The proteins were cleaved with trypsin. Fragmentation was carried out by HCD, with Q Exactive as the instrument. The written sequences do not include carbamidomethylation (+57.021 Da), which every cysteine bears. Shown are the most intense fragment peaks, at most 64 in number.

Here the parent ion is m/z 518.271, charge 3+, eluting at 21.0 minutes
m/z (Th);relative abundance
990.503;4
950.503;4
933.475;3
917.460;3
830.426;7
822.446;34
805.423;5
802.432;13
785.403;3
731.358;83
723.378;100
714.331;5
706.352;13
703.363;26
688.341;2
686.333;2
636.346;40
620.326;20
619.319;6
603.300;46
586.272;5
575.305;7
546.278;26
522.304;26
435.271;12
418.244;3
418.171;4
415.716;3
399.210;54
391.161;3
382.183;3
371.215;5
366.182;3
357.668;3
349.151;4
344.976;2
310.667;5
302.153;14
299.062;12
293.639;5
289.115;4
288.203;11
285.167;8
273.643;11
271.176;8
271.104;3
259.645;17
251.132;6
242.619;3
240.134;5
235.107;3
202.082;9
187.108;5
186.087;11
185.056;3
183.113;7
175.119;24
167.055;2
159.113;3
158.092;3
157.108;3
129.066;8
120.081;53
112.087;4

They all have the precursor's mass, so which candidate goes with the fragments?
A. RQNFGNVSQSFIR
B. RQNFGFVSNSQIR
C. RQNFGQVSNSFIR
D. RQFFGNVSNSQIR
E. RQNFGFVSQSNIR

Choose C, RQNFGQVSNSFIR.

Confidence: 0.99
Peak identities:
  175.119 y(1)
  288.203 y(2)
  435.271 y(3)
  522.304 y(4)
  636.346 y(5)
  723.378 y(6)
  822.446 y(7)
  950.503 y(8)
  285.167 b(2)
  399.210 b(3)
  546.278 b(4)
  273.643 b(4)^2
  603.300 b(5)
  302.153 b(5)^2
  731.358 b(6)
  366.182 b(6)^2
  830.426 b(7)
  415.716 b(7)^2
  917.460 b(8)
  157.108 y(1)-H2O
  158.092 y(1)-NH3
  271.176 y(2)-NH3
  418.244 y(3)-NH3
  619.319 y(5)-NH3
  706.352 y(6)-NH3
  805.423 y(7)-NH3
  933.475 y(8)-NH3
  990.503 y(9)-NH3
  382.183 b(3)-NH3
  586.272 b(5)-NH3
  293.639 b(5)-NH3^2
  714.331 b(6)-NH3
  357.668 b(6)-NH3^2
  371.215 a(3)
  575.305 a(5)
  703.363 a(6)
  802.432 a(7)
  159.113 int(VS-CO)
  186.087 int(GQ)
  187.108 int(VS)
  202.082 int(SN)
  235.107 int(SF)
  271.104 int(SNS-H2O)
  289.115 int(SNS)
  349.151 int(NSF)
  112.087 immonium R-NH3
  120.081 immonium F